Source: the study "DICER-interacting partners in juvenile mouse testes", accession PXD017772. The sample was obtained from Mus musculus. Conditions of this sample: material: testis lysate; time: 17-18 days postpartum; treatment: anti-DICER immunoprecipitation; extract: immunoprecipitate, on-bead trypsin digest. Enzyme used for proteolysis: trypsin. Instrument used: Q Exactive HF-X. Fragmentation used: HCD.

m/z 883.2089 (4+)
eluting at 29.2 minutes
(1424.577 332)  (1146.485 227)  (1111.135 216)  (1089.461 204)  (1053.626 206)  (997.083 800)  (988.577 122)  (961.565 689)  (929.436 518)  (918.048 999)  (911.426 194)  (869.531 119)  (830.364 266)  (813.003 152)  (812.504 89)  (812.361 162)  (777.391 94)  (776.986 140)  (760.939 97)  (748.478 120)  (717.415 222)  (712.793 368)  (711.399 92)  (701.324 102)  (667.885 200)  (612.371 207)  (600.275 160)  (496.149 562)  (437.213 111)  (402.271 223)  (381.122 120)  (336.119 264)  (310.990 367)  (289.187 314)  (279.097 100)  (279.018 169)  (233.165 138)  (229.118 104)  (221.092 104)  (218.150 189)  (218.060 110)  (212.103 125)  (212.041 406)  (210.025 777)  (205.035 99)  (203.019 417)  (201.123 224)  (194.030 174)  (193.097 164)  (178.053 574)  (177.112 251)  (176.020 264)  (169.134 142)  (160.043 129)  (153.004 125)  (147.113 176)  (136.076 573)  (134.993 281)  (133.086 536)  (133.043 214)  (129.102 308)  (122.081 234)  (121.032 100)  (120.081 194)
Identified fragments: y1 +K = 147.113; y2 +A = 218.150; y3 +A = 289.187; y4 +I = 402.271; y14^2 = 748.478; y15^2 +G = 776.986; y16^2 +A = 812.504; y18^2 +PN = 918.048; y18^3 = 612.371; y19^2 +S = 961.565; y20^2 +A = 997.083; y21^2 +I = 1053.626; y22^2 +D = 1111.135; b4 = 437.213; b5 +Y = 600.275; b6 +T = 701.324; b7 +E = 830.364; b8 +V = 929.436; b9 +C(cam) = 1089.461; b10 +G = 1146.485; b12 +YD = 1424.577; b12^2 = 712.793; y1-H2O = 129.102; y2-NH3 = 201.123; y20-NH3^2 = 988.577; b7-H2O = 812.361; b8-H2O = 911.426; internal-GY-CO = 193.097; internal-PN = 212.103; internal-C(cam)G = 218.060; internal-GY = 221.092; internal-EV = 229.118; internal-YD = 279.097; internal-GYD = 336.119; internal-C(cam)GY = 381.122; internal-C(cam)GYD = 496.149; imm(F) = 120.081; imm(C(cam)) = 133.043; imm(Y) = 136.076; y16^2+i = 813.003
Leading candidate: EGLHYTEVC(cam)GYDIASPNAGPLFRVPITAVIAAK [very high]
PTMs: carbamidomethylation on C9
Molecular formula: C160H249N41O47S
Calculated monoisotopic mass: 3528.8075 Da
Error: -0.3 ppm
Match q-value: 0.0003
From protein: Tripeptidyl-peptidase 2 (Tpp2, Q64514)
Observed mass: 3528.806 Da
Order taken from the database: E1-H4, P16-N17, P20-V29